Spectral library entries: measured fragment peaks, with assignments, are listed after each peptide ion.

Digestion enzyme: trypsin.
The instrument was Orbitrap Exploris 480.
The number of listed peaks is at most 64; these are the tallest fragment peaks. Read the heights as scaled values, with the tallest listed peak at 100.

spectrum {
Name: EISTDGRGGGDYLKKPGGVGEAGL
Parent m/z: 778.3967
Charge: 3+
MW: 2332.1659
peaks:
{101.071, 17}; {102.055, 17} (a1+); {110.071, 7}; {120.080, 7}; {129.066, 20}; {129.102, 79}; {130.086, 8}; {132.102, 22} (y1+); {136.075, 16} (imm. Y); {143.118, 11};
{147.112, 12}; {183.149, 38}; {189.123, 29} (y2+); {197.128, 17}; {211.144, 23}; {215.139, 100} (a2+); {225.122, 8} (b2-H2O+); {226.119, 10}; {240.097, 10} (GEA-H2O internal); {243.135, 16} (b2+);
{258.107, 7} (GEA internal); {262.138, 7}; {312.190, 12}; {429.211, 8}; {649.329, 13}; {676.333, 11}; {680.358, 9}; {746.052, 15}; {747.355, 10}; {756.387, 24} (y9+);
{760.370, 10}; {761.361, 10}; {803.336, 9}; {876.395, 7}; {884.468, 9} (y10+); {886.444, 8} (b18-NH3++); {894.466, 7} (y19++); {916.447, 15}; {951.971, 18} (y20++); {953.461, 7};
{954.465, 8}; {962.982, 12}; {963.488, 18}; {973.461, 10}; {977.450, 15}; {978.436, 8}; {980.466, 10}; {991.481, 7}; {1002.496, 8} (y21++); {1004.994, 10};
{1013.512, 12}; {1027.443, 12} (b11-H2O+); {1028.484, 10}; {1037.513, 21} (b21++); {1045.453, 15} (b11+); {1046.031, 28} (y22++); {1046.516, 30}; {1070.515, 8}; {1088.477, 8}; {1101.535, 13} (b23++);
{1116.542, 9}; {1208.541, 9} (b12+); {1321.587, 8} (b13+); {1335.667, 7}
}
Confidence: 0.99

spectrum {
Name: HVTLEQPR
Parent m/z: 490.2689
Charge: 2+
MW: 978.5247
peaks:
{101.072, 2} (imm. Q); {102.056, 2} (imm. E); {110.062, 3}; {110.071, 74} (imm. H); {112.088, 2} (imm. R-NH3); {115.087, 1}; {127.040, 1}; {129.102, 5}; {133.044, 2}; {136.077, 3};
{138.066, 8}; {147.114, 2}; {158.094, 2} (y1-NH3+); {164.118, 9}; {173.129, 1}; {175.119, 6} (y1+); {187.145, 1} (TL-CO internal); {192.114, 3}; {209.140, 76} (a2+); {212.141, 1};
{215.139, 4} (TL internal); {226.258, 1}; {237.135, 39} (b2+); {243.136, 2} (LE internal); {244.167, 2}; {255.145, 11} (y2-NH3+); {272.171, 6} (y2+); {276.145, 4}; {338.184, 2} (b3+); {344.184, 2} (TLE internal);
{366.178, 1}; {400.232, 7} (y3+); {401.986, 3}; {402.984, 2}; {419.997, 2}; {420.222, 2}; {472.243, 2} (TLEQ internal); {473.236, 1}; {481.266, 3} (p-H2O++); {513.272, 3};
{517.272, 1}; {521.271, 4}; {523.277, 2}; {529.272, 5} (y4+); {534.604, 2}; {544.605, 2}; {550.966, 2}; {551.298, 1}; {560.969, 2}; {572.298, 2};
{582.302, 1}; {634.349, 3}; {642.356, 9} (y5+); {699.371, 3}; {708.367, 1} (b6+); {719.883, 2}; {725.394, 3} (y6-H2O+); {726.385, 3} (y6-NH3+); {743.404, 100} (y6+); {769.395, 1};
{775.395, 2}; {784.399, 2}; {824.455, 2} (y7-H2O+); {842.473, 37} (y7+)
}
Confidence: 0.99

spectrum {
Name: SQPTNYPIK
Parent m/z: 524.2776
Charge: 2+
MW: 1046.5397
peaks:
{101.071, 19} (imm. Q); {105.066, 100}; {110.071, 14}; {125.071, 3}; {128.107, 8}; {129.102, 48} (y1-H2O+); {130.065, 3}; {130.086, 8} (y1-NH3+); {136.076, 36} (imm. Y); {147.113, 25} (y1+);
{155.118, 5}; {164.034, 8}; {171.076, 4}; {171.114, 4}; {173.128, 73}; {175.118, 3}; {181.061, 34}; {181.096, 12}; {183.149, 5}; {186.123, 9};
{188.103, 6} (a2+); {198.088, 4} (b2-H2O+); {199.071, 10} (b2-NH3+); {199.108, 4}; {201.123, 8}; {211.145, 6}; {212.140, 4}; {216.098, 48} (b2+); {226.155, 8}; {244.165, 31};
{249.098, 3}; {256.144, 8}; {266.124, 4}; {272.175, 3}; {284.139, 16}; {295.140, 6} (b3-H2O+); {313.150, 15} (b3+); {314.680, 7}; {354.213, 5}; {355.198, 8};
{357.249, 40} (y3+); {384.724, 4}; {397.232, 4}; {416.732, 18} (y7++); {448.218, 15}; {459.185, 4}; {472.252, 13} (y8-NH3++); {476.214, 15} (PTNY internal); {485.306, 3}; {520.314, 11} (y4+);
{545.273, 4}; {573.268, 7} (PTNYP internal); {629.341, 14}; {634.355, 10} (y5+); {671.386, 3}; {686.346, 5} (PTNYPI internal); {735.404, 16} (y6+); {745.384, 6}; {768.441, 10}; {814.439, 6} (y7-H2O+);
{815.448, 6}; {816.429, 3}; {832.455, 91} (y7+); {943.495, 5} (y8-NH3+)
}
Confidence: 0.98

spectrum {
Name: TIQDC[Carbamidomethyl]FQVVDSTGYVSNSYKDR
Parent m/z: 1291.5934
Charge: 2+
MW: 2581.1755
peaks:
{101.071, 33} (imm. Q); {175.119, 51} (y1+); {187.144, 54} (a2+); {215.138, 22} (b2+); {244.093, 27} (QD internal); {276.064, 12} (DC[Carbamidomethyl] internal); {290.145, 20} (y2+); {343.199, 18} (b3+); {387.096, 17}; {404.123, 19} (QDC[Carbamidomethyl] internal);
{418.240, 18} (y3+); {423.131, 9} (DC[Carbamidomethyl]F internal); {436.163, 20} (C[Carbamidomethyl]FQ internal); {458.224, 18} (b4+); {475.251, 11}; {535.241, 9}; {551.191, 23} (QDC[Carbamidomethyl]F internal); {581.305, 16} (y4+); {618.253, 13} (b5+); {650.256, 14};
{662.225, 13}; {668.337, 22} (y5+); {679.246, 16}; {747.311, 16} (b6-H2O+); {749.323, 12}; {761.293, 14}; {765.329, 19} (b6+); {782.368, 26}; {869.408, 70} (y7+); {875.372, 13} (b7-H2O+);
{876.363, 13} (b7-NH3+); {880.485, 12}; {893.380, 20} (b7+); {968.477, 37} (y8+); {974.437, 17} (b8-H2O+); {992.446, 21} (b8+); {1063.493, 25}; {1121.006, 14}; {1131.542, 14} (y9+); {1176.020, 15} (y20-NH3++);
{1185.028, 23}; {1188.563, 43} (y10+); {1189.562, 44} (y10+ isotope); {1274.615, 13}; {1283.127, 13}; {1283.585, 28}; {1284.068, 19}; {1289.614, 22} (y11+); {1376.644, 66} (y12+); {1377.641, 88} (y12+ isotope);
{1474.642, 10} (y13-NH3+); {1491.671, 64} (y13+); {1492.670, 95} (y13+ isotope); {1573.716, 12} (y14-NH3+); {1590.739, 63} (y14+); {1591.740, 100} (y14+ isotope); {1689.822, 32} (y15+); {1690.808, 52}; {1691.791, 26}; {1800.852, 10} (y16-NH3+);
{1801.844, 14} (y16-NH3+ isotope); {1817.881, 13} (y16+); {1818.866, 22}; {1965.938, 12}
}
Confidence: 0.99

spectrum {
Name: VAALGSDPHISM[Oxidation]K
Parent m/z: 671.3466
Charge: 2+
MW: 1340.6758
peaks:
{101.071, 6}; {110.071, 6} (imm. H); {115.087, 3} (AA-CO internal); {127.086, 6}; {129.102, 16} (y1-H2O+); {136.075, 6}; {143.081, 6} (AA internal); {143.117, 38} (a2+); {147.112, 7} (y1+); {155.081, 3};
{157.133, 26} (AL-CO internal); {171.076, 4}; {171.112, 100} (b2+); {173.128, 5}; {175.119, 3}; {185.128, 12} (AL internal); {197.127, 13}; {235.118, 11} (PH internal); {242.149, 96} (b3+); {244.165, 6};
{256.165, 6} (AAL internal); {294.148, 4} (y2+); {299.170, 4}; {313.187, 4} (AALG internal); {317.182, 7} (y3-CH4SO+); {327.238, 11} (a4+); {348.203, 5} (PHI internal); {355.234, 3} (b4+); {364.690, 7} (y6++); {373.172, 6} (LGSD internal);
{381.180, 21} (y3+); {430.264, 4} (y4-CH4SO+); {444.209, 4}; {494.247, 9}; {494.731, 3}; {518.774, 4} (y10-CH4SO++); {550.770, 12} (y10++); {579.289, 4}; {586.290, 5} (y11++); {600.282, 3};
{607.281, 12}; {621.811, 4} (y12++); {631.324, 6} (y5+); {639.830, 16}; {664.376, 38} (y6-CH4SO+); {694.314, 5}; {710.363, 7} (y6-H2O+); {720.364, 6}; {728.373, 81} (y6+); {781.428, 4};
{791.395, 6}; {843.408, 6} (y7+); {848.422, 6} (b9+); {866.435, 5} (y8-CH4SO+); {905.450, 4}; {923.455, 37} (y9-CH4SO+); {930.435, 12} (y8+); {969.443, 6} (y9-H2O+); {987.453, 57} (y9+); {1036.536, 12} (y10-CH4SO+);
{1100.539, 17} (y10+); {1107.567, 10}; {1171.563, 12} (y11+); {1178.607, 3} (y12-CH4SO+)
}
Confidence: 0.99